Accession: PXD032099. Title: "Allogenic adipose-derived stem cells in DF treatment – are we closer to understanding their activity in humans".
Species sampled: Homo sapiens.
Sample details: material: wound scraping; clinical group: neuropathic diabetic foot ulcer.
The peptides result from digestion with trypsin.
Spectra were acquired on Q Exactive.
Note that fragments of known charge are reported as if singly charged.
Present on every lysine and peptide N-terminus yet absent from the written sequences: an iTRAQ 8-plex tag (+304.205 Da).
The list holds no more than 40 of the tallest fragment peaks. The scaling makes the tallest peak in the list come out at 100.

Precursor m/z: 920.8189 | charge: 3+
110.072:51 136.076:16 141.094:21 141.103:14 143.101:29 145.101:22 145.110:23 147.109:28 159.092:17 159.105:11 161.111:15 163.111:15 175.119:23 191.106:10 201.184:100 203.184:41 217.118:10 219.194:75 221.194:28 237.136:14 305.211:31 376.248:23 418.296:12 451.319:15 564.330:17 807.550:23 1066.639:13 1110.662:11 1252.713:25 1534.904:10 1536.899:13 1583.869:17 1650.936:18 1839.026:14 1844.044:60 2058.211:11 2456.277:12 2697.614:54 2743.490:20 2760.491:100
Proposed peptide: ASTPNGYDN(deam)GIIWATWKTR
Estimated probability: 65%
Runners-up: other (confidence 35%)
Labelled peaks:
mz,ion
1252.713,y7
175.119,y1
376.248,b1
1650.936,y11
159.092,immonium W
564.330,b3
136.076,immonium Y
1066.639,y6